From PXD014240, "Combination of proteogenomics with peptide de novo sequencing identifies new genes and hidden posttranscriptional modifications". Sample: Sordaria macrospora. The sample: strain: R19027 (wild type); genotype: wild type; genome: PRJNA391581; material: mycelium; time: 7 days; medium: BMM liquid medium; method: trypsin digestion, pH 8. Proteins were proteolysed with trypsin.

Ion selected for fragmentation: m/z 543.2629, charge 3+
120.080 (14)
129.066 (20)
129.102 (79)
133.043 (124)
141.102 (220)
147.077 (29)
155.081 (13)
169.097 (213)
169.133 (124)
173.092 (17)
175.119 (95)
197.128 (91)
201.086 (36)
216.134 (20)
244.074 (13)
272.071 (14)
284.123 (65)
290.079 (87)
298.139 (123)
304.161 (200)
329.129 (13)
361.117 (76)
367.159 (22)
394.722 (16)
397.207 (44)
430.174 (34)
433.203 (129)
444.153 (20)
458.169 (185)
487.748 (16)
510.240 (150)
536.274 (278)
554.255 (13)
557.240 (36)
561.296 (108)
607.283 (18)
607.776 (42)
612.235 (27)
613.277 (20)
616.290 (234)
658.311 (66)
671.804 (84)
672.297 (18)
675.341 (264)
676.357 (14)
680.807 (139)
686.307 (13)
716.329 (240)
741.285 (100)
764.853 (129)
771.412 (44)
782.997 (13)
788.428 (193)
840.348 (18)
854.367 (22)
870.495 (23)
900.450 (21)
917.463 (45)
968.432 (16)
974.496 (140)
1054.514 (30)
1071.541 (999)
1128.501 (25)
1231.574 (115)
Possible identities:
- VPAEC[Carbamidomethyl]PGELNKEER: 99%
PTMs: carbamidomethylation on C5
Calculated mass: 1626.7672 Da
Mass error: -0.2 ppm
Intensity explained: 90%
Bonds covered: 13 of 13
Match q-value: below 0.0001
From protein: Protein BZZ1 (SMACR_03228, A0A8S8ZU97)
Order not shown by the fragments: none
Peak assignments: 133.043 -> imm(C(cam)) | 141.102 -> int. PA-CO | 155.081 -> int. PG | 169.097 -> int. PA | 169.133 -> a(2) | 173.092 -> int. AE-CO | 175.119 -> y(1) | 197.128 -> b(2) | 201.086 -> int. AE | 272.071 -> int. EC[Carbamidomethyl]-H2O | 284.123 -> int. PGE | 290.079 -> int. EC[Carbamidomethyl] | 298.139 -> int. PAE | 304.161 -> y(2) | 361.117 -> int. AEC[Carbamidomethyl] | 397.207 -> b(4) | 433.203 -> y(3) | 444.153 -> int. EC[Carbamidomethyl]PG | 458.169 -> int. PAEC[Carbamidomethyl] | 487.748 -> y(8)²⁺ | 510.240 -> y(13)³⁺ | 536.274 -> y(9)²⁺ | 557.240 -> b(5) | 561.296 -> y(4) | 607.283 -> y(10)-H2O²⁺ | 607.776 -> y(10)-NH3²⁺ | 616.290 -> y(10)²⁺ | 658.311 -> y(5)-NH3 | 671.804 -> y(11)-H2O²⁺ | 672.297 -> y(11)-NH3²⁺ | 675.341 -> y(5) | 680.807 -> y(11)²⁺ | 716.329 -> y(12)²⁺ | 764.853 -> y(13)²⁺ | 788.428 -> y(6) | 840.348 -> b(8) | 900.450 -> y(7)-NH3 | 917.463 -> y(7) | 974.496 -> y(8) | 1054.514 -> y(9)-NH3 | 1071.541 -> y(9) | 1231.574 -> y(10)